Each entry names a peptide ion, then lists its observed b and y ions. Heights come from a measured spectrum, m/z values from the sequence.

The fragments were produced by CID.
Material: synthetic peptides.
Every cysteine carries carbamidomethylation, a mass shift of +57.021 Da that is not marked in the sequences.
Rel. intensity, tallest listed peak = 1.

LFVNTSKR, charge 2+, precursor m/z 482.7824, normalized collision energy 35
175.119/0.07 (y1)
261.160/0.44 (b2)
303.214/0.06 (y2)
352.706/0.52 (y6^2)
360.228/0.06 (b3)
390.246/0.11 (y3)
426.240/0.55 (y7^2)
474.271/0.41 (b4)
491.294/0.17 (y4)
575.319/0.02 (b5)
605.337/0.66 (y5)
704.405/1.00 (y6)
790.446/0.03 (b7)
851.473/0.06 (y7)

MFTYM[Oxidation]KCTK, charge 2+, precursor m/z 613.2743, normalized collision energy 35
279.116/0.24 (b2)
380.164/0.24 (b3)
408.191/0.29 (y3)
474.220/0.76 (y7^2)
536.286/0.29 (y4)
543.227/0.06 (b4)
547.754/0.59 (y8^2)
683.321/0.29 (y5)
818.358/0.12 (b6)
846.385/0.53 (y6)
947.432/1.00 (y7)
978.388/0.12 (b7)
1079.436/0.18 (b8)
1094.501/0.12 (y8)

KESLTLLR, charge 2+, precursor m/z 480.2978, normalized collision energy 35
175.119/0.11 (y1)
258.145/0.06 (b2)
288.203/0.06 (y2)
345.177/0.03 (b3)
401.287/0.10 (y3)
416.250/0.02 (y7^2)
458.261/0.10 (b4)
502.335/0.21 (y4)
559.309/0.03 (b5)
615.419/0.11 (y5)
672.393/0.03 (b6)
702.451/0.97 (y6)
785.477/0.08 (b7)
831.493/1.00 (y7)

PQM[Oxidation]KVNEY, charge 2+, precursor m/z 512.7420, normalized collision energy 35
182.081/0.27 (y1)
226.119/0.64 (b2)
251.128/0.02 (b4^2)
300.662/0.02 (b5^2)
311.124/0.09 (y2)
357.684/0.06 (b6^2)
373.154/0.59 (b3)
400.186/0.14 (y6^2)
422.205/1.00 (b7^2)
425.167/0.20 (y3)
464.216/0.32 (y7^2)
501.249/0.30 (b4)
524.235/0.04 (y4)
600.317/0.38 (b5)
652.330/0.29 (y5)
714.360/0.51 (b6)
799.365/0.90 (y6)
843.403/0.20 (b7)
927.424/0.16 (y7)

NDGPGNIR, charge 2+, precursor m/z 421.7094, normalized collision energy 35
175.119/0.15 (y1)
230.077/0.65 (b2)
278.664/0.10 (y5^2)
287.099/0.22 (b3)
288.203/0.18 (y2)
307.174/0.17 (y6^2)
364.688/0.15 (y7^2)
384.151/0.07 (b4)
402.246/0.10 (y3)
459.267/0.07 (y4)
555.216/0.05 (b6)
556.320/0.55 (y5)
613.342/1.00 (y6)
668.300/0.03 (b7)
728.369/0.05 (y7)

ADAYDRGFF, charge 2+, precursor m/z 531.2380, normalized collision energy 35
166.086/0.25 (y1)
187.071/0.13 (b2)
258.108/0.15 (b3)
313.155/0.06 (y2)
346.654/0.01 (b6^2)
370.176/0.03 (y3)
375.164/0.16 (b7^2)
402.687/0.06 (y6^2)
421.172/0.08 (b4)
438.206/0.45 (y7^2)
448.698/0.32 (b8^2)
495.719/0.11 (y8^2)
526.277/0.05 (y4)
641.304/0.63 (y5)
692.300/0.12 (b6)
749.321/0.08 (b7)
804.367/0.49 (y6)
875.405/0.47 (y7)
896.390/1.00 (b8)
990.432/0.03 (y8)

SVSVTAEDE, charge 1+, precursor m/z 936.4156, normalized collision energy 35
373.208/0.02 (b4)
392.130/0.10 (y3)
463.167/0.10 (y4)
474.256/0.20 (b5)
545.293/0.18 (b6)
564.215/0.83 (y5)
663.283/0.27 (y6)
674.336/0.31 (b7)
750.315/0.87 (y7)
789.362/1.00 (b8)

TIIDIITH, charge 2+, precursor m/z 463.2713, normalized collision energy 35
215.139/0.35 (b2)
257.124/0.01 (y2)
328.223/0.10 (b3)
356.205/0.04 (y6^2)
370.208/0.05 (y3)
443.250/0.03 (b4)
483.293/0.03 (y4)
556.334/0.03 (b5)
598.320/0.16 (y5)
669.418/0.01 (b6)
711.404/1.00 (y6)

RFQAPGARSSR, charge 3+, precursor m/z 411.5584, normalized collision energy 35
175.119/0.14 (y1)
216.621/0.18 (b3^2)
262.151/0.05 (y2)
304.177/0.09 (b2)
349.183/0.18 (y3)
365.701/0.14 (y7^2)
401.220/0.27 (y8^2)
432.235/0.18 (b3)
442.746/0.09 (b8^2)
465.249/0.18 (y9^2)
486.262/0.14 (b9^2)
503.272/0.45 (b4)
529.778/0.23 (b10^2)
538.783/1.00 (y10^2)
657.347/0.05 (b6)

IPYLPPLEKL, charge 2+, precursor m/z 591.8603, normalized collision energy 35
211.144/0.04 (b2)
260.197/0.04 (y2)
348.718/0.06 (y6^2)
374.207/0.30 (b3)
389.239/0.02 (y3)
487.292/0.21 (b4)
526.313/0.10 (b9^2)
535.318/1.00 (y9^2)
584.344/0.01 (b5)
599.376/0.02 (y5)
696.429/0.75 (y6)
794.481/0.05 (b7)
809.513/0.11 (y7)
923.524/0.17 (b8)
972.576/0.17 (y8)
1051.619/0.03 (b9)
1069.629/0.04 (y9)

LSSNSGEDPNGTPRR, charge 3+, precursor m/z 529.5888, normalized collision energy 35
201.123/0.08 (b2)
399.222/0.57 (y7^2)
402.198/0.02 (b4)
428.273/0.02 (y3)
456.736/1.00 (y8^2)
489.230/0.04 (b5)
521.257/0.04 (y9^2)
549.768/0.24 (y10^2)
593.284/0.28 (y11^2)
650.305/0.10 (y12^2)
693.821/0.56 (y13^2)
706.824/0.02 (b14^2)
737.337/0.35 (y14^2)
790.321/0.07 (b8)
797.438/0.03 (y7)

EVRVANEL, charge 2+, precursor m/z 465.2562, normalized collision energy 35
132.102/0.07 (y1)
229.118/0.07 (b2)
261.145/0.21 (y2)
335.188/0.03 (b6^2)
351.201/0.07 (y6^2)
375.187/0.31 (y3)
385.219/0.34 (b3)
399.709/1.00 (b7^2)
400.735/0.38 (y7^2)
446.225/0.14 (y4)
484.288/0.07 (b4)
545.293/0.28 (y5)
555.325/0.31 (b5)
669.368/0.28 (b6)
701.394/0.28 (y6)
798.410/0.62 (b7)

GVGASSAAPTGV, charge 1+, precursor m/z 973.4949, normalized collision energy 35
372.188/0.02 (b5)
373.208/0.44 (y4)
444.245/0.40 (y5)
515.282/0.08 (y6)
530.257/0.08 (b7)
601.294/1.00 (b8)
602.314/0.13 (y7)
689.346/0.12 (y8)
698.347/0.06 (b9)
760.384/0.04 (y9)
799.394/0.25 (b10)
817.405/0.27 (y10)
856.416/0.23 (b11)